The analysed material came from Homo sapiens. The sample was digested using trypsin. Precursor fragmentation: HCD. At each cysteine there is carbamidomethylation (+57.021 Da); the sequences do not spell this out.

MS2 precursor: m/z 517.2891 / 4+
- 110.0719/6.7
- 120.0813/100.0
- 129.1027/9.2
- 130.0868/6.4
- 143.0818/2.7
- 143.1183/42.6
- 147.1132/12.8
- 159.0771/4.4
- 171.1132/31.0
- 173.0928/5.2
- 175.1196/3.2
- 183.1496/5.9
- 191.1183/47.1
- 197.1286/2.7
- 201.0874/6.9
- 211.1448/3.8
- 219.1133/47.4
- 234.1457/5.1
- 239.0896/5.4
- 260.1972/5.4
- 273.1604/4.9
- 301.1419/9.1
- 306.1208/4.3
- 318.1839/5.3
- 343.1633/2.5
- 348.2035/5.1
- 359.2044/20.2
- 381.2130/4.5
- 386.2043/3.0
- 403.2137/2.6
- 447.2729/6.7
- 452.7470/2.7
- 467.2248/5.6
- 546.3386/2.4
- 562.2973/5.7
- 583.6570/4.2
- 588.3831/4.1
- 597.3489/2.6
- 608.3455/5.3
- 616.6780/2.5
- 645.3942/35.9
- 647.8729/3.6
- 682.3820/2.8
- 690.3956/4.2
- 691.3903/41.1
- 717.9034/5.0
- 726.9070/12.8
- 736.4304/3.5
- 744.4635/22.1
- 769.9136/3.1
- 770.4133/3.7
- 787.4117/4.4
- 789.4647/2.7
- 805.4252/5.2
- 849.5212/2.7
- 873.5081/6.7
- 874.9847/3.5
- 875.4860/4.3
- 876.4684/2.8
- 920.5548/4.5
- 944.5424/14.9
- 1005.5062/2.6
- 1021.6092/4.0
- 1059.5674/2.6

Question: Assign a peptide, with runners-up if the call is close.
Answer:
- FAVPLHVDKN(deam)AEVGTNLIK - 99%

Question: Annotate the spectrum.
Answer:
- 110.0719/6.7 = Imm-H
- 120.0813/100.0 = Imm-F
- 129.1027/9.2 = y1-H2O
- 130.0868/6.4 = y1-NH3
- 143.0818/2.7 = n/a
- 143.1183/42.6 = int. AV-CO
- 147.1132/12.8 = y1
- 159.0771/4.4 = int. GT
- 171.1132/31.0 = int. AV
- 173.0928/5.2 = int. AE-CO
- 175.1196/3.2 = n/a
- 183.1496/5.9 = int. PL-CO
- 191.1183/47.1 = a2
- 197.1286/2.7 = int. VP
- 201.0874/6.9 = int. AE
- 211.1448/3.8 = int. PL
- 219.1133/47.4 = b2
- 234.1457/5.1 = n/a
- 239.0896/5.4 = n/a
- 260.1972/5.4 = y2
- 273.1604/4.9 = n/a
- 301.1419/9.1 = n/a
- 306.1208/4.3 = n/a
- 318.1839/5.3 = b3
- 343.1633/2.5 = n/a
- 348.2035/5.1 = int. PLH
- 359.2044/20.2 = n/a
- 381.2130/4.5 = n/a
- 386.2043/3.0 = int. GTNL
- 403.2137/2.6 = n/a
- 447.2729/6.7 = int. VPLH
- 452.7470/2.7 = n/a
- 467.2248/5.6 = n/a
- 546.3386/2.4 = n/a
- 562.2973/5.7 = int. PLHVD
- 583.6570/4.2 = y16 3+
- 588.3831/4.1 = n/a
- 597.3489/2.6 = n/a
- 608.3455/5.3 = n/a
- 616.6780/2.5 = y17 3+
- 645.3942/35.9 = y6
- 647.8729/3.6 = n/a
- 682.3820/2.8 = n/a
- 690.3956/4.2 = int. PLHVDK
- 691.3903/41.1 = n/a
- 717.9034/5.0 = n/a
- 726.9070/12.8 = n/a
- 736.4304/3.5 = n/a
- 744.4635/22.1 = y7
- 769.9136/3.1 = y14 2+
- 770.4133/3.7 = y14 2+ isotope
- 787.4117/4.4 = n/a
- 789.4647/2.7 = n/a
- 805.4252/5.2 = n/a
- 849.5212/2.7 = n/a
- 873.5081/6.7 = y8
- 874.9847/3.5 = y16 2+
- 875.4860/4.3 = y16 2+ isotope
- 876.4684/2.8 = n/a
- 920.5548/4.5 = n/a
- 944.5424/14.9 = y9
- 1005.5062/2.6 = n/a
- 1021.6092/4.0 = n/a
- 1059.5674/2.6 = y10

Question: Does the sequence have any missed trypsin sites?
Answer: Missed cleavages: 1; C-terminal to K9.

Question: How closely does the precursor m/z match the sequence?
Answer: Referenced to the computed m/z of 517.2875, the error is +3.1 ppm.

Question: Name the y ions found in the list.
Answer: y1, y2, y6, y7, y8, y9, y10, y14, y16 and y17.